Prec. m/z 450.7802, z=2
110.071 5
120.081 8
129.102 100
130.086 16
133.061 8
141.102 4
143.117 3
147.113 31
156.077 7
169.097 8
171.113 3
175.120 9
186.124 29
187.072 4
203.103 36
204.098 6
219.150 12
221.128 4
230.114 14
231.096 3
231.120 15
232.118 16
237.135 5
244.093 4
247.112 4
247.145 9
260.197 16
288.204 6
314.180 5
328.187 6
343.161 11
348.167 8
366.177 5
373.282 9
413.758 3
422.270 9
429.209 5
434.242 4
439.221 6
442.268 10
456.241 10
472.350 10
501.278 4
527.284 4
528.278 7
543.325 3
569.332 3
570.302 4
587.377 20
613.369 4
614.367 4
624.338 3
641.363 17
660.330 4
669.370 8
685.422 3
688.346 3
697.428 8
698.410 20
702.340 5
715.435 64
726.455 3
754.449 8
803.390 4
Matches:
#1 GKQDVLLK - 0.99
Mods: none; Calculated monoisotopic mass: 899.5440 Da; Precursor mass error: +2.0 ppm; Intensity explained: 62%; Bonds covered: 7 of 7; Stretches of unproven order: none
Matched peaks: y1-H2O at 129.10 | y6 at 715.44 | y1 at 147.11 | b2 at 186.12 | y6-NH3 at 698.41 | y5 at 587.38 | b6 at 641.36 | y1-NH3 at 130.09 | y2 at 260.20 | int(QDV) at 343.16 | p-NH3^2 at 442.27 | y4 at 472.35 | y3 at 373.28 | y7^2 at 422.27 | b7 at 754.45 | y6-H2O at 697.43 | b2-NH3 at 169.10 | b5 at 528.28 | int(DVL) at 328.19 | b3 at 314.18 | b4 at 429.21 | int(QD) at 244.09 | a6 at 613.37 | y7-NH3^2 at 413.76 | b6-NH3 at 624.34 | a7 at 726.46

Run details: The protease used was trypsin. MS/MS on Orbitrap Exploris 480, fragmentation by HCD.